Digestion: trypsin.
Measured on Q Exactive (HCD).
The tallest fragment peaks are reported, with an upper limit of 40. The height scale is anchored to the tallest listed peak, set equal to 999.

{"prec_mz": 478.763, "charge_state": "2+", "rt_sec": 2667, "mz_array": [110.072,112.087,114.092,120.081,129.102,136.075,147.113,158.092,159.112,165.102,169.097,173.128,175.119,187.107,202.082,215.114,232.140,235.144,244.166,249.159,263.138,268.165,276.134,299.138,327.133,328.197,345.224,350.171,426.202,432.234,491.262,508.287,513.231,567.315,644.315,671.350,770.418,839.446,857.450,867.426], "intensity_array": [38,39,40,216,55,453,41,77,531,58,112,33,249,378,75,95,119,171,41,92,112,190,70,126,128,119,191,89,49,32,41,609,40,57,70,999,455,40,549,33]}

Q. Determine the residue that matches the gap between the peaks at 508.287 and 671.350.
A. A gap of 163.063 fits tyrosine (Y), residue mass 163.063.

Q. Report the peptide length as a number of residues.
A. The peptide has 8 residues.

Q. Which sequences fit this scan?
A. {"VSVYYIGR": "99%"}

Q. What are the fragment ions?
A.
mz,ion
671.350,y5
508.287,y4
857.450,y7
159.112,a2
770.418,y6
136.075,immonium Y
187.107,b2
175.119,y1
345.224,y3
268.165,b3-H2O
235.144,internal VY-CO
327.133,internal YY
299.138,internal YY-CO
328.197,y3-NH3
232.140,y2
169.097,b2-H2O
263.138,internal VY
215.114,y2-NH3
350.171,internal SVY
158.092,y1-NH3
426.202,internal VYY
491.262,y4-NH3
513.231,internal SVYY
839.446,y7-H2O
112.087,immonium R-NH3

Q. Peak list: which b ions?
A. b2.